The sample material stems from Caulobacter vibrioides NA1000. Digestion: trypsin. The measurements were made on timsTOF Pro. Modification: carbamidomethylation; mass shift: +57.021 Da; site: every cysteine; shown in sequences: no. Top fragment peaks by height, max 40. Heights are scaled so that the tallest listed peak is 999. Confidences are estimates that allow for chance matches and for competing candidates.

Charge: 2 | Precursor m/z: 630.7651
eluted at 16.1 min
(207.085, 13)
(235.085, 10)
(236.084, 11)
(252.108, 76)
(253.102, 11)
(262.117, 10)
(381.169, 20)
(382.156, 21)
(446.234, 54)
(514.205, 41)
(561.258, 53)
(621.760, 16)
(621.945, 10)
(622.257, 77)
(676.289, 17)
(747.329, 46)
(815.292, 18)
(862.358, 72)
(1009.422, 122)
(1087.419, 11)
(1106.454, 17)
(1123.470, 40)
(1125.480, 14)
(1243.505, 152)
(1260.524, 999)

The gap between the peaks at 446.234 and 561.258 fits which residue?
The peaks are 115.024 apart, matching aspartate (D) with residue mass 115.027.

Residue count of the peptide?
Peptide length = 11 residues.

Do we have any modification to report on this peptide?
No, none to report.

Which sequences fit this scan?
HNFDADDAAER, 99%

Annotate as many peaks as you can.
m/z 1260.52: p
m/z 1009.42: y9
m/z 622.26: p-NH3 2+
m/z 252.11: b2
m/z 862.36: y8
m/z 446.23: y4
m/z 561.26: y5
m/z 747.33: y7
m/z 514.21: b4
m/z 1123.47: y10
m/z 382.16: b3-NH3
m/z 381.17: b3-H2O
m/z 815.29: b7
m/z 1106.45: y10-NH3
m/z 676.29: y6
m/z 621.76: p-H2O 2+
m/z 235.09: b2-NH3